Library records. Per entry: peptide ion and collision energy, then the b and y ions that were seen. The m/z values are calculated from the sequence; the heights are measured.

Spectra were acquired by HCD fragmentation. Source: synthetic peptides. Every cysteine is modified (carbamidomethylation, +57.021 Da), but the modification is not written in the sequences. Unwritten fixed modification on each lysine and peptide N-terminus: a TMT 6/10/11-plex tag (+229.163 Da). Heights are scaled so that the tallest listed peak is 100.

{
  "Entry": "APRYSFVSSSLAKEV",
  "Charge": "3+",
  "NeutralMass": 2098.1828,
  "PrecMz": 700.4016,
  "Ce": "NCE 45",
  "mzs": [301.207, 675.424, 656.348, 604.387, 277.684, 612.832, 476.266, 1049.604, 569.316, 712.890, 875.540, 402.732, 525.800, 951.525, 962.572, 1050.593, 1311.689, 748.409, 1495.811, 118.086, 398.260, 525.306],
  "intensities": [100, 60, 44, 39, 31, 22, 20, 20, 18, 14, 14, 13, 13, 13, 12, 11, 10, 9, 7, 6, 6, 4],
  "annotation": ["b1+", "y4+", "b10++", "y3+", "b3++", "b9++", "b6++", "y8+", "b8++", "b11++", "y6+", "b5++", "b7++", "b6+", "y7+", "b7+", "b10+", "b12++", "b12+", "y1+", "b2+", "y8++"]
}

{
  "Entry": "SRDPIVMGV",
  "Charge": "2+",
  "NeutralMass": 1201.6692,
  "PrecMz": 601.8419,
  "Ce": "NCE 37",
  "mzs": [449.271, 399.737, 514.792, 588.330, 543.302, 175.108, 897.536, 306.148, 798.467, 615.353, 118.086, 343.195, 1028.576, 473.303, 405.217, 1085.598, 317.202, 685.383, 886.482],
  "intensities": [100, 62, 56, 37, 33, 31, 28, 25, 22, 10, 8, 8, 8, 7, 4, 3, 2, 2, 1],
  "annotation": ["b6++", "b5++", "b7++", "b3+", "b8++", "y2+", "b6+", "y3+", "b5+", "y6+", "y1+", "b4++", "b7+", "b2+", "y4+", "b8+", "b1+", "b4+", "y8+"]
}

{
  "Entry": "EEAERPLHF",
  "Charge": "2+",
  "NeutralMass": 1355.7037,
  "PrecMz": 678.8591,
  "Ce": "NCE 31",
  "mzs": [596.320, 303.145, 669.383, 998.505, 488.255, 513.282, 869.463, 359.213, 844.436, 559.292, 688.335, 798.426, 1054.573, 527.790],
  "intensities": [100, 27, 24, 22, 20, 18, 18, 15, 15, 13, 13, 9, 9, 8],
  "annotation": ["b8++", "y2+", "y5+", "y8+", "b2+", "y4+", "y7+", "b1+", "b5+", "b3+", "b4+", "y6+", "b7+", "b7++"]
}

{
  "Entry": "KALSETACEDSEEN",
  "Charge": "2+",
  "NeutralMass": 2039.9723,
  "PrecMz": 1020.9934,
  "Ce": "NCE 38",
  "mzs": [782.408, 580.358, 660.373, 587.428, 724.895, 825.924, 658.465, 771.549, 987.624, 1088.672, 1159.709, 133.061, 890.445, 858.581, 954.967, 1563.809, 1319.739, 262.103, 1448.782, 391.146],
  "intensities": [100, 45, 38, 34, 26, 24, 21, 20, 20, 20, 18, 14, 12, 11, 5, 5, 4, 3, 3, 1],
  "annotation": ["b10++", "b7++", "b8++", "b1+", "b9++", "b11++", "b2+", "b3+", "b5+", "b6+", "b7+", "y1+", "b12++", "b4+", "b13++", "b10+", "b8+", "y2+", "b9+", "y3+"]
}

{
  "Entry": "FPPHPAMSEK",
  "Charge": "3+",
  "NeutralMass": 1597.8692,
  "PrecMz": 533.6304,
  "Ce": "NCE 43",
  "mzs": [377.239, 592.350, 723.391, 474.291, 376.276, 794.428, 354.705, 708.403, 505.318, 891.481, 571.344, 438.750, 403.232, 446.244],
  "intensities": [100, 27, 23, 18, 17, 16, 11, 10, 9, 9, 3, 2, 1, 1],
  "annotation": ["b1+", "y3+", "y4+", "b2+", "y1+", "y5+", "b4++", "b4+", "y2+", "y6+", "b3+", "b6++", "b5++", "y6++"]
}